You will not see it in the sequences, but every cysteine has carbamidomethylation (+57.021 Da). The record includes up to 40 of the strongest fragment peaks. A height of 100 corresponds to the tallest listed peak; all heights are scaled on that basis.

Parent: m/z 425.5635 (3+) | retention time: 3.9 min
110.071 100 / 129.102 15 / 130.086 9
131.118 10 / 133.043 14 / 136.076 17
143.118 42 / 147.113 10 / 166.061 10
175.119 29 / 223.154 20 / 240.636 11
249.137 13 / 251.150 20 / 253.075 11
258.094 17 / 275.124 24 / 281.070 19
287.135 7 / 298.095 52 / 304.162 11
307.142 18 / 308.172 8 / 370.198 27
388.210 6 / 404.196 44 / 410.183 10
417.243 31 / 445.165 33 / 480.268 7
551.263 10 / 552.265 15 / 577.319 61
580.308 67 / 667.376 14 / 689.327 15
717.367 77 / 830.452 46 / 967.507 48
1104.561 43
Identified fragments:
y1+ +R	175.119
y2+ +E	304.162
y3+ +I	417.243
y4+ +Y	580.308
y5+ +H	717.367
y6+ +L	830.452
y7+ +H	967.507
y8+ +H	1104.561
b3+ +AVH	308.172
y2-NH3+	287.135
a2+	143.118
internal HL-CO	223.154
internal HL	251.150
internal HH	275.124
internal HHL	388.210
imm(H)	110.071
imm(Y)	136.076
ID: AVHHLHYIER [99%]
Mods: none
Error: +0.5 ppm
Matched intensity: 57%
Backbone bonds with an ion: 8 of 9
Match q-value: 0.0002
Residues whose order the peaks leave open: A1-V2

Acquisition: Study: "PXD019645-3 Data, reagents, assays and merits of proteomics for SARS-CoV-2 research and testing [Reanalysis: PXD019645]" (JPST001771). Recorded for this sample: material: cells. Proteolytic enzyme: trypsin. Measurements were performed with Orbitrap Fusion Lumos as the instrument.